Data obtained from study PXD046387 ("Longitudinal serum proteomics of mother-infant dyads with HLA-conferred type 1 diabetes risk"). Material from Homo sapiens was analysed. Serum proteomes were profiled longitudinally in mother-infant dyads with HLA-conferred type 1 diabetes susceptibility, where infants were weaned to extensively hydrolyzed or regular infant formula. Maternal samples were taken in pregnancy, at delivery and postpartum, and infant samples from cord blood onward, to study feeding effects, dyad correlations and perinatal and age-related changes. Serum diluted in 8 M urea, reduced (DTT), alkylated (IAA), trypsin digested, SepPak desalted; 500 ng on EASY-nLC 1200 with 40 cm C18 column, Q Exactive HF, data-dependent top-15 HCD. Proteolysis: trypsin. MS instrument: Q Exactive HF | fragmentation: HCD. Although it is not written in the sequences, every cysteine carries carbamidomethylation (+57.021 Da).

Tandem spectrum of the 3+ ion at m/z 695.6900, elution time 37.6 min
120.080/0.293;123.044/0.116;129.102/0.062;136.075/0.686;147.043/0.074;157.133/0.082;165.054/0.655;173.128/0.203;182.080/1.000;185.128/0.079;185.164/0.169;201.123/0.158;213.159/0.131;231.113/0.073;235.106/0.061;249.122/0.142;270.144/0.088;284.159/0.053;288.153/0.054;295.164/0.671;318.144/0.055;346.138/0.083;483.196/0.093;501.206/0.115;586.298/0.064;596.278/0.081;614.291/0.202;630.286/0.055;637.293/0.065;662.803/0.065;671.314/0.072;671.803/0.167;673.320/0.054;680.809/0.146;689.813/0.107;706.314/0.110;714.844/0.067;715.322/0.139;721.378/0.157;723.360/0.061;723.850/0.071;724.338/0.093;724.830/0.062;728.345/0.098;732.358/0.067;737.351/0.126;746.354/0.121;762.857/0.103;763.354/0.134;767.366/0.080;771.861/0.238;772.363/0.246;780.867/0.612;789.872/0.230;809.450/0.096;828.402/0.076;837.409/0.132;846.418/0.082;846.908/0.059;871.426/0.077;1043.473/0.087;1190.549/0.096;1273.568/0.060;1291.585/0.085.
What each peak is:
182.080	y1
295.164	y2
501.206	b4
614.291	b5
671.314	b6
1043.473	b9
1190.549	b10
1291.585	b11
689.813	b12++
746.354	b13++
789.872	b14++
846.418	b15++
346.138	b3-H2O
483.196	b4-H2O
596.278	b5-H2O
1273.568	b11-H2O
637.293	b11-H2O++
680.809	b12-H2O++
737.351	b13-H2O++
780.867	b14-H2O++
837.409	b15-H2O++
249.122	a2
586.298	a5
173.128	int. SL-CO
185.164	int. LV-CO
201.123	int. SL
213.159	int. LV
235.106	int. FS
270.144	int. SLS-H2O
288.153	int. SLS
120.080	immonium F
136.075	immonium Y
First choice: EFSHLGKEDFTSLSLVLY
Confidence in the match: 99%
Calculated monoisotopic mass: 2084.0466 Da
Mass error: +0.7 ppm
Intensity explained: 64%
Peptide ends: one end was not made by the enzyme